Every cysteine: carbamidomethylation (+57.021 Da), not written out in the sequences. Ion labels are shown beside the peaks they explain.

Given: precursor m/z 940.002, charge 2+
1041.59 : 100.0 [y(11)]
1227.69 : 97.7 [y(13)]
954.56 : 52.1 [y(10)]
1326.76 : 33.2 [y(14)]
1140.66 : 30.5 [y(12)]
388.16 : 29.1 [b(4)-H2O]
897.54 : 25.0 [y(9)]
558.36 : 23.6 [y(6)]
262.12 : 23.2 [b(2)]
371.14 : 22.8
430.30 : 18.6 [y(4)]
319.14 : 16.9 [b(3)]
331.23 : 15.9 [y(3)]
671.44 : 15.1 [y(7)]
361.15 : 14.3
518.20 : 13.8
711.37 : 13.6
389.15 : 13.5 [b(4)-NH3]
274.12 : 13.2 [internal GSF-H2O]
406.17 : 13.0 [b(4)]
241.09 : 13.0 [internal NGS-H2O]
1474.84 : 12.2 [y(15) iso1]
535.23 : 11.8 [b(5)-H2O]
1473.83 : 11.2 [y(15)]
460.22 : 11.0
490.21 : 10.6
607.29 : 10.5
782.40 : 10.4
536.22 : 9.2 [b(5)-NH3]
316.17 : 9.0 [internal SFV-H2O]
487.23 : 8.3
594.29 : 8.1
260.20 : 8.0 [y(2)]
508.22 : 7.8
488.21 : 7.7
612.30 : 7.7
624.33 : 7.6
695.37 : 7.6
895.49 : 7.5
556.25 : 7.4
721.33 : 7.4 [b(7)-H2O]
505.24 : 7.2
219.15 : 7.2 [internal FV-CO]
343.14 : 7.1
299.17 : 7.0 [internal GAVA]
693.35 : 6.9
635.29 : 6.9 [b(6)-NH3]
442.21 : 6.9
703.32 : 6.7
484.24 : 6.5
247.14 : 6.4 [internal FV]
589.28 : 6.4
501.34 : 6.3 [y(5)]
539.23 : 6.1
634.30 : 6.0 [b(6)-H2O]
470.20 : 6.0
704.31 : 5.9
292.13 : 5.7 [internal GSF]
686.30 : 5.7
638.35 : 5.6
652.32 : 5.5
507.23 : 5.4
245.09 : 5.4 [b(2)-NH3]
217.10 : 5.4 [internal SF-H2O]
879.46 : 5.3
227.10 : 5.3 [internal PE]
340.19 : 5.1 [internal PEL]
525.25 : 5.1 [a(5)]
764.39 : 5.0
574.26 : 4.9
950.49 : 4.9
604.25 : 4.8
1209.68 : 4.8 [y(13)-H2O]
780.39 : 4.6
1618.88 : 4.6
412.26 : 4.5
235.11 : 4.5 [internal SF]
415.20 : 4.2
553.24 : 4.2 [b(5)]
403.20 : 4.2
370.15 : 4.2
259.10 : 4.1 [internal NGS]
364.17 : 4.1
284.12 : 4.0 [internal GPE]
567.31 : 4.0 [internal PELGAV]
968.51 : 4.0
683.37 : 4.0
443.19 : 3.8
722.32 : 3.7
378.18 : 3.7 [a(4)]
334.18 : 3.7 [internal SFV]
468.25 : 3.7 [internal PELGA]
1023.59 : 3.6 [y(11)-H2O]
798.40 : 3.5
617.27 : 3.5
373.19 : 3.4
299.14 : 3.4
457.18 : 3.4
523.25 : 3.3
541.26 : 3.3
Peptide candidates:
1. FNGSFVSVSGPELGAVAIK	98%
Modifications: none
Explained intensity: 67%
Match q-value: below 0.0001
Measured neutral mass: 1877.989 Da
Order not shown by the fragments: F1-N2, P11-E12, I18-K19

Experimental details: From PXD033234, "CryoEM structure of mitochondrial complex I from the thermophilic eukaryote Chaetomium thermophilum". Species of origin: Thermochaetoides thermophila. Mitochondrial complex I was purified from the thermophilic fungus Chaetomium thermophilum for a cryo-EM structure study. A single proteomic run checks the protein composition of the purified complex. Sample details: material: purified mitochondrial complex I. Peptides were generated by digestion with trypsin. Fragmentation by HCD; spectra measured on Orbitrap Fusion Lumos.